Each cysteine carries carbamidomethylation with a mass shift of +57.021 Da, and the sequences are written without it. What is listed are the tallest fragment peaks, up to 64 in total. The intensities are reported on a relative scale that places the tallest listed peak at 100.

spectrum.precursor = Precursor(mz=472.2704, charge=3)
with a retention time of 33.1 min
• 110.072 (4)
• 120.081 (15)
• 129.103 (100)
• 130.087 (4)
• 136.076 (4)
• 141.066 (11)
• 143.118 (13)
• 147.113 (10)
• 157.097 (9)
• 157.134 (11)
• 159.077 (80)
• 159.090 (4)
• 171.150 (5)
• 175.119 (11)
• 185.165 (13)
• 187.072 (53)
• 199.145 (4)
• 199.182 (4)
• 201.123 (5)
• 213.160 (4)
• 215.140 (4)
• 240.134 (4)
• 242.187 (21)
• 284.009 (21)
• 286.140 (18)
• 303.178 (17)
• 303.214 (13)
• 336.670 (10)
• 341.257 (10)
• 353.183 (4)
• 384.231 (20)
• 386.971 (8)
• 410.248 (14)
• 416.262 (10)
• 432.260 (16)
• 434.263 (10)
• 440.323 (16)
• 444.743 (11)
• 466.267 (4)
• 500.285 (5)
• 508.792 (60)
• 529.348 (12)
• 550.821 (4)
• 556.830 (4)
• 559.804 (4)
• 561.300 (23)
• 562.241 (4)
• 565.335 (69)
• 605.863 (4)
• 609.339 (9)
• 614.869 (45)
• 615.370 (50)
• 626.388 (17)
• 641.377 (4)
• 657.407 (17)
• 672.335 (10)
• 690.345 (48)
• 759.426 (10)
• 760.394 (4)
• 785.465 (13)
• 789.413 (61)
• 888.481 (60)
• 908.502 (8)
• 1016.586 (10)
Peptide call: DAVLKVVEEERK, probability 99%
PTMs: none
Error: +4.7 ppm
Share of listed intensity explained: 75%
Protein: Coiled-coil domain-containing protein 91 (CCDC91, Q7Z6B0)
Taxon: Homo sapiens
Neutral mass: 1413.789 Da
Ion assignments: {"129.103": "y(1)-H2O", "130.087": "y(1)-NH3", "147.113": "y(1)", "159.077": "a(2)", "171.150": "int VV-CO", "185.165": "int VL-CO", "187.072": "b(2)", "199.145": "int VV", "213.160": "int VL", "242.187": "int LK", "286.140": "b(3)", "303.214": "y(2)", "336.670": "y(5)-H2O^2", "341.257": "int VLK", "410.248": "y(10)^3", "432.260": "y(3)", "440.323": "int VLKV", "444.743": "y(7)^2", "466.267": "parent-H2O^3", "508.792": "y(8)^2", "561.300": "y(4)", "565.335": "y(9)^2", "605.863": "y(10)-H2O^2", "614.869": "y(10)^2", "615.370": "y(10)^2 isotope", "626.388": "b(6)", "641.377": "y(11)-H2O^2", "672.335": "y(5)-H2O", "690.345": "y(5)", "789.413": "y(6)", "888.481": "y(7)", "1016.586": "y(8)"}

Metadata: The sample comes from Homo sapiens. Proteins were proteolysed with trypsin. These are HCD spectra.